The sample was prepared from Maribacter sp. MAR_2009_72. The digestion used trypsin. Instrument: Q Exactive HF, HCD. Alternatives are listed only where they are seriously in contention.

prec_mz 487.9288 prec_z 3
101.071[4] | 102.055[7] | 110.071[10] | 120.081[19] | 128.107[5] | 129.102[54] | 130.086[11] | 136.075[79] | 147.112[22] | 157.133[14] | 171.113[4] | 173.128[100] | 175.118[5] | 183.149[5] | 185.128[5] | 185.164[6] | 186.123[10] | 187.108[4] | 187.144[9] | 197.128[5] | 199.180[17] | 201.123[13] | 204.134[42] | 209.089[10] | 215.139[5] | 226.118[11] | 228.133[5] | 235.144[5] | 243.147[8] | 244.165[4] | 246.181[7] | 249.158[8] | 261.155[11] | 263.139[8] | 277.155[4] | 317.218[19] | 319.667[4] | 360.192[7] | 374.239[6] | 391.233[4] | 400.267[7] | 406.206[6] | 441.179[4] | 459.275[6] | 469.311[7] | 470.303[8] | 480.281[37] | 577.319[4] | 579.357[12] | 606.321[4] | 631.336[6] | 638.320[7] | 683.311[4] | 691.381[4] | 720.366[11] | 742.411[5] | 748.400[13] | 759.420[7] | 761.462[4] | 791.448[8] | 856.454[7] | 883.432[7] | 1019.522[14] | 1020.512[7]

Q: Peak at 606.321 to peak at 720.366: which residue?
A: The peaks are 114.045 apart, matching asparagine (N) with residue mass 114.043.

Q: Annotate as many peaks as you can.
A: 173.13 [a2], 136.08 [Imm-Y], 129.10 [y1-H2O], 204.13 [y2], 480.28 [y4], 147.11 [y1], 317.22 [y3], 1019.52 [y8], 201.12 [b2], 130.09 [y1-NH3], 720.37 [b6], 186.12 [y2-H2O], 249.16 [internal YL-CO], 243.15 [internal NK], 263.14 [internal YV], 856.45 [y7], 883.43 [b7], 631.34 [y10²⁺], 406.21 [internal NKY], 228.13 [internal LN], 235.14 [internal YV-CO], 742.41 [y6], 187.11 [y2-NH3], 277.16 [internal YL], 171.11 [internal LG], 441.18 [internal YNY], 606.32 [b5]

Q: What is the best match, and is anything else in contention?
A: SLNKYNYVYLGK
Match confidence: 0.99
Lower-ranked matches: -